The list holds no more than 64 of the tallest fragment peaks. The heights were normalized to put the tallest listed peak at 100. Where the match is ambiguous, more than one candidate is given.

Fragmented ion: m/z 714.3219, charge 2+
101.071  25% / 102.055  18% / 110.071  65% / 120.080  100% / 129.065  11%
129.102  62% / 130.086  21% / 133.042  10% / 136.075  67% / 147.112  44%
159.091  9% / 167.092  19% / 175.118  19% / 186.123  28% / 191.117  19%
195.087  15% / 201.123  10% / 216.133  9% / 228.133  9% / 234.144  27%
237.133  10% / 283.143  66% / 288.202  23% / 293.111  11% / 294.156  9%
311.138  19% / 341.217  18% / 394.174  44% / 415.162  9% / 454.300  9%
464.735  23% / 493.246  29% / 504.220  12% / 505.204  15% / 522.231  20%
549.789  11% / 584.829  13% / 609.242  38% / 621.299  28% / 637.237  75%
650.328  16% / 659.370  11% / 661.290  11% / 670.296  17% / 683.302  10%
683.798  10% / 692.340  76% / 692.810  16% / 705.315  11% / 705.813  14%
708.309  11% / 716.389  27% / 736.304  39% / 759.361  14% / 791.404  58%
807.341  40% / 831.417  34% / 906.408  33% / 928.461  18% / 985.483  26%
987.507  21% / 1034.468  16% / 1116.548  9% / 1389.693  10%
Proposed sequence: C[Pyro-carbamidomethyl]GEIGHVAVQC[Carbamidomethyl]SK (prob. 70%)
Marked peaks:
- imm(Q), 101.071
- imm(E), 102.055
- imm(H), 110.071
- y1-H2O, 129.102
- y1-NH3, 130.086
- imm(C(cam)), 133.042
- y1, 147.112
- int GH-CO, 167.092
- int GH, 195.087
- y2-H2O, 216.133
- int VQ, 228.133
- y2, 234.144
- int HV, 237.133
- int GHV, 294.156
- y3, 394.174
- y8++, 464.735
- y9++, 493.246
- y4-H2O, 504.220
- y4-NH3, 505.204
- y4, 522.231
- y10++, 549.789
- a6, 609.242
- y5, 621.299
- b6, 637.237
- y6, 692.340
- precursor-H2O++, 705.315
- precursor-NH3++, 705.813
- a7, 708.309
- b7, 736.304
- y7, 791.404
- b8, 807.341
- b9, 906.408
- y8, 928.461
- y9, 985.483
- b10, 1034.468

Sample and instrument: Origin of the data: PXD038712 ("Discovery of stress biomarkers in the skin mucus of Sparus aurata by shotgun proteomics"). Organism(s): Sparus aurata. Experimental condition: material: skin mucus; treatment: hypoxia. The protease used was trypsin. Acquisition was done on Q Exactive.